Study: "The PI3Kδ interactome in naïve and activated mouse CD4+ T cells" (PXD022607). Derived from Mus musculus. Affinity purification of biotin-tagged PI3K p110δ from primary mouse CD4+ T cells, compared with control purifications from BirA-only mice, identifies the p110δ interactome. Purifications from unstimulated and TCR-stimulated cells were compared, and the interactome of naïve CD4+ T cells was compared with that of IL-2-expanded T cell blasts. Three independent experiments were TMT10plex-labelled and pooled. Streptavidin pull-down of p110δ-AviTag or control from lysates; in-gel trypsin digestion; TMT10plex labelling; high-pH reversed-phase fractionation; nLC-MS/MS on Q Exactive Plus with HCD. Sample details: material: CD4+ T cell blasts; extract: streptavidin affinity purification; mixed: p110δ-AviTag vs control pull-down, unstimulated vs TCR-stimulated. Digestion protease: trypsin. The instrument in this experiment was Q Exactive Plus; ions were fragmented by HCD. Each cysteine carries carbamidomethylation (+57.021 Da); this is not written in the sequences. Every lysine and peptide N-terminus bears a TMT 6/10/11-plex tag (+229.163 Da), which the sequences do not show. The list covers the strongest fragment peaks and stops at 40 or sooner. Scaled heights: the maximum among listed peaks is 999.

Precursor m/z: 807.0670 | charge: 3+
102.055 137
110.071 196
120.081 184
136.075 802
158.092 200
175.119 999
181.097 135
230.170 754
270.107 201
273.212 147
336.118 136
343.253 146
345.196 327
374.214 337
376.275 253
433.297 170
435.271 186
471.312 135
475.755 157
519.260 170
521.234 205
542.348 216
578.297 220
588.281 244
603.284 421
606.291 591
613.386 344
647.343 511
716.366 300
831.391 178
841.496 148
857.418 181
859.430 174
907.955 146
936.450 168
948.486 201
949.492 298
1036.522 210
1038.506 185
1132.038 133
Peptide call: DSSSPPGPGDLTEERTEFLR
ID confidence: highly likely, 90%
Modifications: only the fixed ones
Formula: C100[13C]4H164N27[15N]O38
Monoisotopic mass: 2418.1866 Da
Error: -3.1 ppm
Share of listed intensity explained: 49%
Backbone bonds with an ion: 8 of 19
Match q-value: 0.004
Protein match: Signal-induced proliferation-associated protein 1 (Sipa1, P46062)
Fragment ions: 175.12 is y1; 230.17 is tag ion; 606.29 is b4; 647.34 is y10^2; 345.20 is b1; 588.28 is b4-H2O; 578.30 is a4; 521.23 is internal PPGPGD; 270.11 is internal PGD; 158.09 is y1-NH3; 435.27 is y3; 120.08 is immonium F; 857.42 is b7; 519.26 is b3; 475.76 is y7^2; 102.06 is immonium E